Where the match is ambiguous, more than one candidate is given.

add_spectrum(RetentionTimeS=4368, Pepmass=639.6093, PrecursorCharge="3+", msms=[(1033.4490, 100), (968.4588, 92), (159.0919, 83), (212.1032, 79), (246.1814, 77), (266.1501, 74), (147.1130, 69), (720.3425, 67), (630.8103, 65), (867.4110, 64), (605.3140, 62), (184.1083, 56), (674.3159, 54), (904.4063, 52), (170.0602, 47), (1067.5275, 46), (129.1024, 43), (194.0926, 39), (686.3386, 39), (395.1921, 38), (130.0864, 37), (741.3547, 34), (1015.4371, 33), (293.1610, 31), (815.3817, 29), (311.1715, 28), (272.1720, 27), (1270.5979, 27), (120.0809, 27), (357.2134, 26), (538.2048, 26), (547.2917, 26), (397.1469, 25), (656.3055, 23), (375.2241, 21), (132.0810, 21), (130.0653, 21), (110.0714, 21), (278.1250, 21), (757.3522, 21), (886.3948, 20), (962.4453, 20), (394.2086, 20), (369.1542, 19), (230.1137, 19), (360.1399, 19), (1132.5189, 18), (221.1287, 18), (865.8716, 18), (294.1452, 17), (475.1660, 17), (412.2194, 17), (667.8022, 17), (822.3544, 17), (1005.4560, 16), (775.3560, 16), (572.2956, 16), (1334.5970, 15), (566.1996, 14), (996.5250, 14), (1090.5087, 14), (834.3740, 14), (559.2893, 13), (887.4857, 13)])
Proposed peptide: WSDGHPM[+15.9949]QFENWRPN
Chance of being right: 75%
Competing matches: WSDGHP[+15.9949]MQFENWRPN (20%)
These differ only in where the modification sits.
Protein match: Aggrecan core protein (ACAN, P16112); Location: 2390-2404; Neutral mass: 1915.806 Da
Fragment matches, assuming the first: 230.1137 [y2]; 572.2956 [y4]; 686.3386 [y5]; 815.3817 [y6]; 962.4453 [y7]; 1090.5087 [y8]; 1334.5970 [y10]; 667.8022 [y10²⁺]; 822.3544 [y13²⁺]; 865.8716 [y14²⁺]; 212.1032 [y2-H2O]; 1270.5979 [y10-CH4SO]; 110.0714 [Imm-H]; 120.0809 [Imm-F]; 159.0919 [Imm-W]

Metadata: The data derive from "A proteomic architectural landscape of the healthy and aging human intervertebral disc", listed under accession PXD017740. Sample from Homo sapiens. Recorded for this sample: material: intervertebral disc; extract: 4M guanidine hydrochloride extract, tryptic peptides; fraction: high pH reversed-phase fraction 2. Enzymatic digestion was performed using trypsin. Note that the data were acquired on Orbitrap Fusion Lumos with HCD fragmentation.